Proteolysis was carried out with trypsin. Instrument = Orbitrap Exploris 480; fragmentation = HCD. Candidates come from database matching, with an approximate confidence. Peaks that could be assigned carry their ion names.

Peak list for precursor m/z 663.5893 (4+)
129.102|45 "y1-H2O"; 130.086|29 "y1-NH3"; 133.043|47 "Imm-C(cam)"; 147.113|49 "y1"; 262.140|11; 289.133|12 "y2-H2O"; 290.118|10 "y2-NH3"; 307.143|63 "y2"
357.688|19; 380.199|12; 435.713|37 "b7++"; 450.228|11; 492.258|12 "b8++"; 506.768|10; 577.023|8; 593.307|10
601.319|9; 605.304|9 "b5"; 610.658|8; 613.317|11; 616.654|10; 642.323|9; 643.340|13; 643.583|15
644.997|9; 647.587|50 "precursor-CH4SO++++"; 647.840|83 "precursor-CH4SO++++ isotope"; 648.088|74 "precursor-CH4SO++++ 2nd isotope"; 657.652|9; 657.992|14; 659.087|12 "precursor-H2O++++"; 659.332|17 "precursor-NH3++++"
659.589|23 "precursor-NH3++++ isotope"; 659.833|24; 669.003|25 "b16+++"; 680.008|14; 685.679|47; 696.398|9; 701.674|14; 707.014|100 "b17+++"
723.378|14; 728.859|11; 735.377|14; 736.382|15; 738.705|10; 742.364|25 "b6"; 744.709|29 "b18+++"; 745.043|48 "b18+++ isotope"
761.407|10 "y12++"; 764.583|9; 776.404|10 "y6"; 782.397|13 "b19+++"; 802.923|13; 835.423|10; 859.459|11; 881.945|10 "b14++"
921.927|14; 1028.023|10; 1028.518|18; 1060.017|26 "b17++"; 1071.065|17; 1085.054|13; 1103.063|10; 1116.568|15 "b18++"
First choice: ADRVYHQLM(ox)GH(cam)RPQLENLLC(cam)K [65%]